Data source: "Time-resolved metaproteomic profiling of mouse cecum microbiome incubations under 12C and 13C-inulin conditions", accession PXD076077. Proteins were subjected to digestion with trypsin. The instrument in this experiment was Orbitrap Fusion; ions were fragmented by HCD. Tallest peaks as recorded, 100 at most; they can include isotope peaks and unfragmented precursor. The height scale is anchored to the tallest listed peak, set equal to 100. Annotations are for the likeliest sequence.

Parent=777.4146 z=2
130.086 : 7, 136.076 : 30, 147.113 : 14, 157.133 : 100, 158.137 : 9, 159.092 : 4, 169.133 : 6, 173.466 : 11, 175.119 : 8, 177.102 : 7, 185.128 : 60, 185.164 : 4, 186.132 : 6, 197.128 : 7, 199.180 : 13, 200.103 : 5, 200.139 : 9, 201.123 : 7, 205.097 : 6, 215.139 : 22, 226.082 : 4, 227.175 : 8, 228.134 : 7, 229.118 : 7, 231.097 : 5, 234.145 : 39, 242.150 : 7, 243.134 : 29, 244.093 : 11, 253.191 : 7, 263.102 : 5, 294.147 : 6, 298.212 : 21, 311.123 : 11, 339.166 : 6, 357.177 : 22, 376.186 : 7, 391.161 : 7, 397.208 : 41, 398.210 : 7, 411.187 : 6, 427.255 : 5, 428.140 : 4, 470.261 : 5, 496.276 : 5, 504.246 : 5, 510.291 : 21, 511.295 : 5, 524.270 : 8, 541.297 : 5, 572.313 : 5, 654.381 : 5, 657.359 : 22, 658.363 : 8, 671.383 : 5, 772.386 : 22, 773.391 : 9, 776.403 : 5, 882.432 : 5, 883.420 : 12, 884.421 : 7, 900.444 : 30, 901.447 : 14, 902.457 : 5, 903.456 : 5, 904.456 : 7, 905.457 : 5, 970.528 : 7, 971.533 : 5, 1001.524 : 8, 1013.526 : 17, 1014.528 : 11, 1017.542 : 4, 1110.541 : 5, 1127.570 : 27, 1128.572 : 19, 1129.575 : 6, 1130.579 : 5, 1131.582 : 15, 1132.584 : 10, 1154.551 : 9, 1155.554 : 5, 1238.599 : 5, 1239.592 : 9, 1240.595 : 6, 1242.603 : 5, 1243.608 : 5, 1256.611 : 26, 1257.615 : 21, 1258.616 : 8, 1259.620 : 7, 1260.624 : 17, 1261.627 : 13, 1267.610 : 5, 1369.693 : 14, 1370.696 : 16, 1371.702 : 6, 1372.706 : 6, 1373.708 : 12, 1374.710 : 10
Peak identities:
* 147.113 = y1 +K
* 234.145 = y2 +S
* 397.208 = y3 +Y
* 510.291 = y4 +L
* 657.359 = y5 +F
* 772.386 = y6 +D
* 900.444 = y7 +Q
* 1013.526 = y8 +L
* 1127.570 = y9 +N
* 1256.611 = y10 +E
* 1369.693 = y11 +I
* 185.128 = b2 +AI
* 298.212 = b3 +I
* 427.255 = b4 +E
* 541.297 = b5 +N
* 654.381 = b6 +L
* 130.086 = y1-NH3
* 882.432 = y7-H2O
* 883.420 = y7-NH3
* 1110.541 = y9-NH3
* 1238.599 = y10-H2O
* 1239.592 = y10-NH3
* 524.270 = b5-NH3
* 157.133 = a2
* 199.180 = internal-II-CO
* 200.139 = internal-NL-CO
* 215.139 = internal-IE-CO
* 226.082 = internal-EN-H2O
* 227.175 = internal-II
* 228.134 = internal-NL
* 242.150 = internal-LQ
* 243.134 = internal-IE
* 244.093 = internal-EN
* 263.102 = internal-DF
* 339.166 = internal-IEN-H2O
* 357.177 = internal-IEN
* 376.186 = internal-DFL
* 391.161 = internal-QDF
* 470.261 = internal-IIEN
* 504.246 = internal-LQDF
* 136.076 = imm Y
* 158.137 = a2 iso1
* 186.132 = b2 iso1
* 398.210 = y3 iso1
* 511.295 = y4 iso1
* 658.363 = y5 iso1
* 773.391 = y6 iso1
* 884.421 = y7-NH3 iso1
* 901.447 = y7 iso1
* 902.457 = y7 iso2
* 903.456 = y7 iso3
* 1014.528 = y8 iso1
* 1128.572 = y9 iso1
* 1129.575 = y9 iso2
* 1130.579 = y9 iso3
* 1240.595 = y10-NH3 iso1
* 1257.615 = y10 iso1
* 1258.616 = y10 iso2
* 1259.620 = y10 iso3
* 1370.696 = y11 iso1
* 1371.702 = y11 iso2
* 1372.706 = y11 iso3
Sequence: AIIENLQDFLYSK
Confidence in the match: 99%
Mods: none
Elemental formula: C72H112N16O22
Precursor error: +0.6 ppm
Share of listed intensity explained: 77%
Bond coverage: 11 of 12